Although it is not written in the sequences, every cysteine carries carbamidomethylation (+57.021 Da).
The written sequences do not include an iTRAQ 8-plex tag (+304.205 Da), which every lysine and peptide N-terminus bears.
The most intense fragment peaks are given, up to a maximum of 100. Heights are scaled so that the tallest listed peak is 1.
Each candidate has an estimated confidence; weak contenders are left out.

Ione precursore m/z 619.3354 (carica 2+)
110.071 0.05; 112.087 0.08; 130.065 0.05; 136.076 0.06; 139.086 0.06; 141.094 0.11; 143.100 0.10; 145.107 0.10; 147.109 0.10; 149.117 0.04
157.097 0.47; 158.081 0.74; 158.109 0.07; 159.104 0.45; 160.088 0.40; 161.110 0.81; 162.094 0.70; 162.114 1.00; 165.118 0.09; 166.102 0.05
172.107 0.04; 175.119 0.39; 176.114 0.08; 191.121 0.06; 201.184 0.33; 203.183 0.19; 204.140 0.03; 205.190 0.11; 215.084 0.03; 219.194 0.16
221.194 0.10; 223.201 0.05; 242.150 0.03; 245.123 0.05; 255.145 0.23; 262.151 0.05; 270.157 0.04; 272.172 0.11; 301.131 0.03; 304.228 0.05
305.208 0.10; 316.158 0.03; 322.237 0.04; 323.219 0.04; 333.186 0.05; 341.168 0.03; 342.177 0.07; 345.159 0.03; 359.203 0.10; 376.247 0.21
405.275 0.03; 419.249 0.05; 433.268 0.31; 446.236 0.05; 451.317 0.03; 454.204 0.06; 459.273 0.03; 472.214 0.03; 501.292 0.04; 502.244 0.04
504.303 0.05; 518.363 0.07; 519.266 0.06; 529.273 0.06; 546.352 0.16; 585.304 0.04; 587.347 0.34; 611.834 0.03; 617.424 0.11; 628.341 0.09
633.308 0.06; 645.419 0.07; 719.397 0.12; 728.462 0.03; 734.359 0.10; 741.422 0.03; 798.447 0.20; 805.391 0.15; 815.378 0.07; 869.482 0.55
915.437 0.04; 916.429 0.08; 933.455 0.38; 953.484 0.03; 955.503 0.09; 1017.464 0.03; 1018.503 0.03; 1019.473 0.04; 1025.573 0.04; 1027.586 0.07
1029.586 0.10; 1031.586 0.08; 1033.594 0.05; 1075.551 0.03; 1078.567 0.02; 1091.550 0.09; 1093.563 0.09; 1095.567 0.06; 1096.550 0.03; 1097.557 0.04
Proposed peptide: QATNWASR
Certainty: 90%
Calculated mass: 1236.6518 Da; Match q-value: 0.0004; Protein match: Mitochondrial carrier protein (PTTT1_LOCUS11640, A0A8J9S2R0); Protein positions: 104-111; Species: Phaeodactylum tricornutum; Order taken from the database: none
Explained peaks:
175.12 y1
262.15 y2
333.19 y3
519.27 y4
633.31 y5
734.36 y6
805.39 y7
433.27 b1
504.30 b2
719.40 b4
245.12 y2-NH3
316.16 y3-NH3
502.24 y4-NH3
587.35 b3-H2O
405.28 a1
112.09 immonium R-NH3

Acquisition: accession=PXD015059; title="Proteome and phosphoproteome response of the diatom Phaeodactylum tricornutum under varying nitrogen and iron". The origin of the sample is Phaeodactylum tricornutum. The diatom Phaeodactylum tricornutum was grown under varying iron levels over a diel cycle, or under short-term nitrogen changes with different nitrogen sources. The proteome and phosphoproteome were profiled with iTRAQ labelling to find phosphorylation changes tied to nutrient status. Conditions of this sample: material: cells. Digestion protease: trypsin. Recorded on LTQ Orbitrap Velos.